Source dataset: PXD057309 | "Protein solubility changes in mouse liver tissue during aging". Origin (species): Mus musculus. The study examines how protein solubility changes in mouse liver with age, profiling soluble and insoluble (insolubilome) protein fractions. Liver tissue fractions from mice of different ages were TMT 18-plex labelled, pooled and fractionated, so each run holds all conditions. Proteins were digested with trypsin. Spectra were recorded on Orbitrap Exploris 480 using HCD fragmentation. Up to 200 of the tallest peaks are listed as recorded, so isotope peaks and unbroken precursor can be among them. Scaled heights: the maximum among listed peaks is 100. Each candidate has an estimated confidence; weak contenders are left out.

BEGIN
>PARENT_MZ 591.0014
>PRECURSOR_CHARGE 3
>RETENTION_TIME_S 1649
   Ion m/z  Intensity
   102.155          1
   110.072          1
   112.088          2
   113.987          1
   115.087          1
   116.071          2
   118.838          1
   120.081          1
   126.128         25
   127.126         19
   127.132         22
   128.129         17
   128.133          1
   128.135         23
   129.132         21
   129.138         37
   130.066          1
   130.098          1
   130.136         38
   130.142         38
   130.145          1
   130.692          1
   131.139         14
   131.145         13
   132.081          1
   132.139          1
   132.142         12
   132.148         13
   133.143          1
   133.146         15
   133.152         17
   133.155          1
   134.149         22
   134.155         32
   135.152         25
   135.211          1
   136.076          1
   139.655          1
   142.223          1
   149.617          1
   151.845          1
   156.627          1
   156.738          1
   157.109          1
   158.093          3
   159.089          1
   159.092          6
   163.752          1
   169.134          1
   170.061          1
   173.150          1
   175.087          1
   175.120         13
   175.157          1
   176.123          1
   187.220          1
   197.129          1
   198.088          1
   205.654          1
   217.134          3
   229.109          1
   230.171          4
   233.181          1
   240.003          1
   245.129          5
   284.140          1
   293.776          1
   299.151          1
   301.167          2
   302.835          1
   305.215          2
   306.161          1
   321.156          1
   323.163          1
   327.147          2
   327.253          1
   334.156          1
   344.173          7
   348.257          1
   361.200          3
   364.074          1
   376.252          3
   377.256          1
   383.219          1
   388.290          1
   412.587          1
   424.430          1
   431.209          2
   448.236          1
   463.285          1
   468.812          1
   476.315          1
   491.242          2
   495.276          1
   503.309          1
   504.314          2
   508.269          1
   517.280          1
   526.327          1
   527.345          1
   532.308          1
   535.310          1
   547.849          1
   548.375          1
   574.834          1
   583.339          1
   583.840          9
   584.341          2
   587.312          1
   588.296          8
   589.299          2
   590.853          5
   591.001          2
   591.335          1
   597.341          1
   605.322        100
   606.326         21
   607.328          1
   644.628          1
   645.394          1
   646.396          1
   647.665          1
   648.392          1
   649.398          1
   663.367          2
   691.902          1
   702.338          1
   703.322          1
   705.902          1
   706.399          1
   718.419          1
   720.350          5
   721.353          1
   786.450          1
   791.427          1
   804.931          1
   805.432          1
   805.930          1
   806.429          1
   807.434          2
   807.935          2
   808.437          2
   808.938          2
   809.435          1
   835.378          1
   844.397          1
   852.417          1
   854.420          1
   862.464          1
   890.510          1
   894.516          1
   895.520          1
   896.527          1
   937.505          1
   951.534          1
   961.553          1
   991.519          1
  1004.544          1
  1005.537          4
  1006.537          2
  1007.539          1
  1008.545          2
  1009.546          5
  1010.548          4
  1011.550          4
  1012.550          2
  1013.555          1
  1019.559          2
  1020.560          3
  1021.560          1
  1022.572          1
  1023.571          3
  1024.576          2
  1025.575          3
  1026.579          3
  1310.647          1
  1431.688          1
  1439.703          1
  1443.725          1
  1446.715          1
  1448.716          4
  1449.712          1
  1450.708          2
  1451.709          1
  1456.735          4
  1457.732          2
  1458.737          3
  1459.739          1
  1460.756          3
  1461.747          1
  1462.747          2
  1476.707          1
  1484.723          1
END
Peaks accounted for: imm R-NH3 (112.09), imm F (120.08), tag reporter (126.13), tag reporter (127.13), tag reporter (127.13), tag reporter (128.13), tag reporter (128.13), tag reporter (128.14), tag reporter (129.13), tag reporter (129.14), tag reporter (130.14), tag reporter (130.14), tag reporter (130.15), tag reporter (131.14), tag reporter (131.15), tag reporter (132.14), tag reporter (132.14), tag reporter (132.15), tag reporter (133.14), tag reporter (133.15), tag reporter (133.15), tag reporter (133.16), tag reporter (134.15), tag reporter (134.16), tag reporter (135.15), y1-H2O (157.11), y1-NH3 (158.09), imm W (159.09), y1 (175.12), y1 13C (176.12), int. PF-CO (217.13), int. PF (245.13), tag ion (305.22), int. FW-CO (306.16), int. FW (334.16), y2-NH3 (344.17), a1 (348.26), y2 (361.20), b1 (376.25), b1 13C (377.26), int. PFW (431.21), b3 2+ (468.81), a2 (476.32), y3-NH3 (491.24), b2 (504.31), y3 (508.27), b4 2+ (526.33), b5-H2O 2+ (574.83), b5 2+ (583.84), b5 2+ 13C (584.34), y4-H2O (587.31), y4-NH3 (588.30), y4-NH3 13C (589.30), parent 3+ (591.00), parent 3+ 13C (591.34), y4 (605.32), y4 13C (606.33), y4 13C2 (607.33), int. K[+304.2071]DD (663.37), y5-H2O (702.34), y5-NH3 (703.32), b7 2+ (705.90), b7 2+ 13C (706.40), y5 (720.35), y5 13C (721.35), int. QK[+304.2071]DD (791.43), y6 (835.38)
Plausible peptides:
#1 [+304.2071]-AQK[+304.2071]DDPFWR (99%)
PTMs: a TMTpro tag on the N-terminus and a TMTpro tag on K3; Chemical formula: C69[13C]14H125N17[15N]4O21; Calculated mass: 1769.9710 Da; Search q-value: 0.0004; Protein match: Phospholipase B-like 1 (Plbd1, Q8VCI0); Neutral mass: 1769.982 Da; Order taken from the database: none